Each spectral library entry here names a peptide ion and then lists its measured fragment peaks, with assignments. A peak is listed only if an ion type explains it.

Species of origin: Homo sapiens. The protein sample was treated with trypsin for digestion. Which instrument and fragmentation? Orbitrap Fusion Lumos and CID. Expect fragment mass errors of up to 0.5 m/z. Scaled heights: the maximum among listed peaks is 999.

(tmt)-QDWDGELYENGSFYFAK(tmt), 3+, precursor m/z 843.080
376.3 442 y1
447.4 656 y2
537.4 81 b7^2
581.9 74 y8^2
594.5 999 y3
595.5 56 y3+i
618.8 85 b8^2
659.5 67 b3
727.9 75 y10^2
757.6 961 y4
768.9 700 b11^2
774.5 104 b4
784.3 79 y11^2
803.5 441 b12-18^2 or a5
812.5 257 b12^2
868.4 178 y13-18^2
877.0 964 b13-18^2 or y13^2
886.0 148 b13^2
904.6 314 y5
958.8 340 b14-18^2
960.5 250 b6
967.6 789 b14^2
991.7 133 y6
1032.3 141 b15-18^2
1041.1 639 b15^2
1048.6 79 y7
1067.7 177 b16-18^2
1073.6 415 b7
1076.6 625 b16^2
1162.7 57 y8
1236.7 337 b8
1365.7 199 b9
1479.7 99 b10
1623.9 78 b12
Conf.: 0.99

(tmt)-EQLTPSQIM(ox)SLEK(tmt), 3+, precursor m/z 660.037
376.3 393 y1
483.4 92 y6^2
498.4 46 b7-18^2
505.4 999 y2
506.4 57 y2+i
563.9 321 b8^2
600.4 110 b3
618.5 133 y3
637.5 421 b9^2
639.5 246 y9^2
672.0 277 b10-18^2
681.0 151 b10^2 or y10-18^2
687.5 51 y4-18
701.6 686 b4
705.5 243 y4
706.5 42 y4+i
728.5 909 b11-18^2
737.5 205 b11^2 or y11-18^2
793.1 103 b12-18^2
834.5 66 y5-18
852.5 161 y5
885.5 45 b6
1013.6 175 b7
1126.8 120 b8
Conf.: 0.99

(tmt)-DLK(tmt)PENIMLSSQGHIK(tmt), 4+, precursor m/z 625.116
313.8 161 y3^2
342.3 84 y4^2
376.3 999 y1
377.3 102 y1+i
408.5 235 b3^2
489.4 488 y2
490.4 136 y2+i
493.2 62 y7^2
521.6 117 b5^2
578.6 226 b6^2
608.6 68 y3-18
635.4 428 b7^2
670.8 634 b14^3
683.5 188 y4
684.5 82 y4+i
700.7 606 b8^2
718.8 154 y15^3
757.4 564 b9^2
791.6 205 b10-18^2
798.4 70 b3-17
800.7 160 b10^2
842.4 112 y13^2
844.3 136 b11^2
936.6 114 b13^2
1077.6 84 y15^2
Conf.: 0.99

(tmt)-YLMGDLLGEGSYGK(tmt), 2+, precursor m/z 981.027
376.3 82 y1
393.2 221 b1
433.3 103 y2
506.3 187 b2
596.4 101 y3
637.3 225 b3
683.4 87 y4
694.4 67 b4
740.5 357 y5
809.5 999 b5
869.6 97 y6
922.6 314 b6
926.5 529 y7
927.7 115 y7+i
972.1 206 prec-18^2
1035.7 422 b7
1039.7 253 y8
1092.7 116 b8
1152.7 743 y9
1221.7 256 b9
1267.7 106 y10
1324.8 350 y11
1365.8 84 b11
1455.8 292 y12
1528.9 92 b12
1568.9 184 y13
1585.8 111 b13
Conf.: 0.99